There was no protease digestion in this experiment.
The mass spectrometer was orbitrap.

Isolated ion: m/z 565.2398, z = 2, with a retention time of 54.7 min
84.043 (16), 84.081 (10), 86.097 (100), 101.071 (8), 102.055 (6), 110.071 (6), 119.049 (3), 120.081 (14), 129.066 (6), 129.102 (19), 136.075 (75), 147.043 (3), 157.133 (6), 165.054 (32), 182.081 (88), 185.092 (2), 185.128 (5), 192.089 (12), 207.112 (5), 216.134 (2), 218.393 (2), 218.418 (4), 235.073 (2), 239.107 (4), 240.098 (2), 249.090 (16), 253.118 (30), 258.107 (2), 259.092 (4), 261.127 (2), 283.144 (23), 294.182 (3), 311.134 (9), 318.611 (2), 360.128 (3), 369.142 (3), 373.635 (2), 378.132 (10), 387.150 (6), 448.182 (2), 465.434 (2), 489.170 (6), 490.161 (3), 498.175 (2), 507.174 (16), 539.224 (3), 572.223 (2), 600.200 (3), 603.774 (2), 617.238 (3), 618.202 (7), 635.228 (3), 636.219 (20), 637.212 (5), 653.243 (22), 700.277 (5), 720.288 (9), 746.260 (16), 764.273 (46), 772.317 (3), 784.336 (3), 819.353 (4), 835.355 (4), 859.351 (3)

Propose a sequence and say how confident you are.
M(+15.99)TEEEQIAY
ID confidence: secure
Alternative assignments: nothing close

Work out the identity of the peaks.
84.04 [Imm-E-H2O]; 86.10 [Imm-L/I]; 101.07 [Imm-Q]; 102.06 [Imm-E]; 136.08 [Imm-Y]; 157.13 [IA-CO internal]; 182.08 [y1]; 185.09 [b2-CH4SO]; 185.13 [IA internal]; 240.10 [EQ-H2O internal]; 249.09 [b2]; 253.12 [y2]; 258.11 [EQ internal]; 259.09 [EE internal]; 369.14 [EEQ-H2O internal]; 378.13 [b3]; 387.15 [EEQ internal]; 507.17 [b4]; 572.22 [b5-CH4SO]; 618.20 [b5-H2O]; 636.22 [b5]; 700.28 [b6-CH4SO]; 746.26 [b6-H2O]; 764.27 [b6]; 859.35 [b7-H2O]

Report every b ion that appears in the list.
b2, b3, b4, b5 and b6.